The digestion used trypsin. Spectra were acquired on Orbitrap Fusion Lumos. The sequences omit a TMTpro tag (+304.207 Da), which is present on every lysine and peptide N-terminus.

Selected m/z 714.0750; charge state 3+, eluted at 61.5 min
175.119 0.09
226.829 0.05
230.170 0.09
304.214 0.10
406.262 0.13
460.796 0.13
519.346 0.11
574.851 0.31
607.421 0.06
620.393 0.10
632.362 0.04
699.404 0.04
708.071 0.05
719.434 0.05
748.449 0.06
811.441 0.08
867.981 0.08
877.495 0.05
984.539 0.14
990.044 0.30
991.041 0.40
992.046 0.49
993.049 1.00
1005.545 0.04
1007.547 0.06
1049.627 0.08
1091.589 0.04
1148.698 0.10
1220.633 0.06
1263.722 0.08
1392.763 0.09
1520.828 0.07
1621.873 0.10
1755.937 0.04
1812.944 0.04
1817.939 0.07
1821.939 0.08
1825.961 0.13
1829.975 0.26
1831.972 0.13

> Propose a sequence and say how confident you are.
TLTQEDVEALEKR
ID confidence: almost certain
Competing matches: n/a

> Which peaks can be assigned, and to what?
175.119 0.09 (y1)
226.829 0.05 (?)
230.170 0.09 (?)
304.214 0.10 (y2++)
406.262 0.13 (b1)
460.796 0.13 (y5++)
519.346 0.11 (b2)
574.851 0.31 (y7++)
607.421 0.06 (y2)
620.393 0.10 (b3)
632.362 0.04 (y8++)
699.404 0.04 (?)
708.071 0.05 (prec-H2O+++)
719.434 0.05 (y3-NH3)
748.449 0.06 (b4)
811.441 0.08 (y11++)
867.981 0.08 (y12++)
877.495 0.05 (b5)
984.539 0.14 (?)
990.044 0.30 (?)
991.041 0.40 (?)
992.046 0.49 (?)
993.049 1.00 (?)
1005.545 0.04 (?)
1007.547 0.06 (?)
1049.627 0.08 (y6)
1091.589 0.04 (b7)
1148.698 0.10 (y7)
1220.633 0.06 (b8)
1263.722 0.08 (y8)
1392.763 0.09 (y9)
1520.828 0.07 (y10)
1621.873 0.10 (y11)
1755.937 0.04 (?)
1812.944 0.04 (?)
1817.939 0.07 (?)
1821.939 0.08 (?)
1825.961 0.13 (?)
1829.975 0.26 (?)
1831.972 0.13 (?)

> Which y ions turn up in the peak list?
y1, y2, y5, y6, y7, y8, y9, y10, y11 and y12.

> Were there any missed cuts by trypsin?
Missed cleavage count: 1; located after K12.

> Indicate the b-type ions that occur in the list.
b1, b2, b3, b4, b5, b7 and b8.

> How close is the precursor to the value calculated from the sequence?
Theoretical m/z 714.0750; mass error 0.0 ppm.